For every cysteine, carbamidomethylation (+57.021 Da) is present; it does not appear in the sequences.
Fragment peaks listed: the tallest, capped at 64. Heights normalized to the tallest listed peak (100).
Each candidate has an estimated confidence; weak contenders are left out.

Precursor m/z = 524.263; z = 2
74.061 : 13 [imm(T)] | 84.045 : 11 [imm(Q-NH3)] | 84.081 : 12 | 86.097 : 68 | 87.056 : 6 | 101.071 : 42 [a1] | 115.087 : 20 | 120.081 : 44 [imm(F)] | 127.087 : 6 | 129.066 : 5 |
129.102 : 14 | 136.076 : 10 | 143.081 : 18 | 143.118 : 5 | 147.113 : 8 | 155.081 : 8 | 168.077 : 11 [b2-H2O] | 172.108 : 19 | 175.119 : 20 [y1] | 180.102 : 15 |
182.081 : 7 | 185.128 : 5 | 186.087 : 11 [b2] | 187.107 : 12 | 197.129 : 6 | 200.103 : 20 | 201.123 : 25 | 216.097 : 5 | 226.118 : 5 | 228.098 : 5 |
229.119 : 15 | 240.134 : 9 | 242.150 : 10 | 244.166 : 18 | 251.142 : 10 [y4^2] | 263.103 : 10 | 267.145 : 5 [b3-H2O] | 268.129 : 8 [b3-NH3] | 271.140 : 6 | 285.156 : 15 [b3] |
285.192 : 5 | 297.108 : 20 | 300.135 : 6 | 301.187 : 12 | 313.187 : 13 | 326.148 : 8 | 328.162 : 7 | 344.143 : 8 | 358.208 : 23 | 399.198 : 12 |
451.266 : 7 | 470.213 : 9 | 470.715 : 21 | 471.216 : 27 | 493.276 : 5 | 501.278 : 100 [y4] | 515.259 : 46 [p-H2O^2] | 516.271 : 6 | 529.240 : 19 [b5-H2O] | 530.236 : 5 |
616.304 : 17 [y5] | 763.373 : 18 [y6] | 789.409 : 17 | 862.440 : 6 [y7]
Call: QGVFDPQTR
Chance of being right: 99%
Could also be: none
Mods: none
Chemical formula: C45H70N14O15
Calculated monoisotopic mass: 1046.5145 Da
Cleavages seen: 5 of 8
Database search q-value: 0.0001
Residues the ladder does not order: Q1-G2, P6-T8

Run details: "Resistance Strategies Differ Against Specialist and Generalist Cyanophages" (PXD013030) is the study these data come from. Sample conditions: organism: Synechococcus; treatment: uninfected. The digestion used trypsin. The measurements used Q Exactive as the mass spectrometer and HCD for fragmentation.